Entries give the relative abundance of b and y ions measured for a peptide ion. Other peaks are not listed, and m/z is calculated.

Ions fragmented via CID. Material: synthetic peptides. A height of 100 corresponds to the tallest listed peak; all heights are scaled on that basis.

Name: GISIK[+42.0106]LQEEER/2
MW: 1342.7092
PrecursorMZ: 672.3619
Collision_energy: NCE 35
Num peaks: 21
258.145 9 b3
304.162 13 y2
371.229 15 b4
433.204 24 y3
456.263 2 b8 2+
487.251 21 y7 2+
541.334 35 b5
543.793 44 y8 2+
562.247 49 y4
587.309 100 y9 2+
643.851 44 y10 2+
654.419 74 b6
690.305 66 y5
782.477 21 b7
803.389 89 y6
911.520 15 b8
973.495 75 y7
1040.562 12 b9
1086.579 12 y8
1169.605 11 b10
1173.611 12 y9

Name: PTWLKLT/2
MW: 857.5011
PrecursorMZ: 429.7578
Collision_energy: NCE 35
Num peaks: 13
199.108 41 b2
233.150 12 y2
330.708 3 y5 2+
361.245 73 y3
370.229 52 b6 2+
381.231 11 y6 2+
385.187 16 b3
474.329 19 y4
498.271 11 b4
626.366 17 b5
660.408 100 y5
739.450 18 b6
761.456 26 y6

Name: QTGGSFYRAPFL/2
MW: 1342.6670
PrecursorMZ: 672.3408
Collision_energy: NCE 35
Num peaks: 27
230.114 9 b2
279.170 14 y2
287.135 4 b3
344.156 5 b4
376.223 84 y3
431.188 11 b5
447.260 46 y4
449.214 2 b8 2+
457.250 4 y7 2+
484.733 5 b9 2+
500.766 5 y8 2+
529.277 4 y9 2+
533.259 23 b10 2+
557.788 12 y10 2+
578.257 7 b6
603.361 96 y5
606.793 58 b11 2+
608.311 21 y11 2+
741.320 7 b7
766.425 100 y6
897.421 28 b8
913.493 46 y7
968.458 70 b9
1000.525 18 y8
1057.547 11 y9
1114.568 54 y10
1215.616 4 y11

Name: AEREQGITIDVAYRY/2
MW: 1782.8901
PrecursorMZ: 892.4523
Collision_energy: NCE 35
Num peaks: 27
338.182 1 y2
357.188 2 b3
450.235 1 y7 2+
486.231 6 b4
501.246 3 y3
557.280 3 b10 2+
572.283 4 y4
585.811 2 y10 2+
614.289 10 b5
649.841 1 y11 2+
671.311 85 b6
714.362 3 y12 2+
784.395 9 b7
786.378 11 y6
792.412 40 y13 2+
801.915 100 b14 2+
856.934 7 y14 2+
899.462 2 y7
998.527 5 b9
1000.510 12 y8
1113.553 94 b10
1170.615 9 y10
1212.622 6 b11
1283.659 7 b12
1298.674 6 y11
1427.717 5 y12
1446.722 3 b13